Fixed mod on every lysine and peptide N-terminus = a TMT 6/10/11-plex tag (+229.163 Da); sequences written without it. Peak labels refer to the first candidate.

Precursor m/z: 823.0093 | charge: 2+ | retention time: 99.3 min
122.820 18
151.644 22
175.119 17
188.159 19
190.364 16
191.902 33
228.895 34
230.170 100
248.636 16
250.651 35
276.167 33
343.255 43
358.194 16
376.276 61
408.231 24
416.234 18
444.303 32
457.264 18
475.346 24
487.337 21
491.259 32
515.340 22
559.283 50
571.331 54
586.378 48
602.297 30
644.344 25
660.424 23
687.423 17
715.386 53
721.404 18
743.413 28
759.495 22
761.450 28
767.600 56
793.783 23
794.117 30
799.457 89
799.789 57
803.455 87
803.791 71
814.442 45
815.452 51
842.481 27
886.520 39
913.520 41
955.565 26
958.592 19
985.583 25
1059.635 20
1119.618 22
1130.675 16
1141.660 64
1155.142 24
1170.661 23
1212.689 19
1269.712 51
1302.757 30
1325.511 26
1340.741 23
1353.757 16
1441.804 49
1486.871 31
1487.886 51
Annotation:
y1 +K	376.28
y2 +V	475.35
y4 +NA	660.42
y5 +V	759.50
y7 +QA	958.59
y8 +T	1059.64
y9 +A	1130.68
y11 +TA	1302.76
b1 +L	343.26
b2 +T	444.30
b3 +A	515.34
b4 +A	586.38
b5 +T	687.42
b7 +QA	886.52
b8 +V	985.58
b10 +NA	1170.66
cleaved tag	230.17
Assignment: LTAATQAVNAVK
How sure: 0.99
Next best: none close
Mods: only the fixed ones
Precursor mass error: +3.9 ppm
Intensity explained: 26%
Backbone bonds with an ion: 9 of 11
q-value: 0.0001
Measured neutral mass: 1644.004 Da

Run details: Sample species: Lacticaseibacillus rhamnosus. The study compares the proteomes of naturally secreted extracellular vesicles (EVs) and artificially generated cell-derived vesicles (CDVs) from a water kefir isolate of Lactobacillus rhamnosus. The vesicle types were also compared in antioxidant and anti-inflammatory cell assays. Six samples were TMT 6-plex labelled and pooled into one LC-MS/MS run. The sample: strain: BS-Pro-8 (KCTC 15876BP); material: bacterial vesicles (extracellular vesicles and cell-derived vesicles, pooled); method: TMT 6-plex, nano-LC C18, Orbitrap Exploris 480; tmt channels: extracellular vesicles and cell-derived vesicles. Digestion was done with trypsin. Note that fragmentation was by HCD.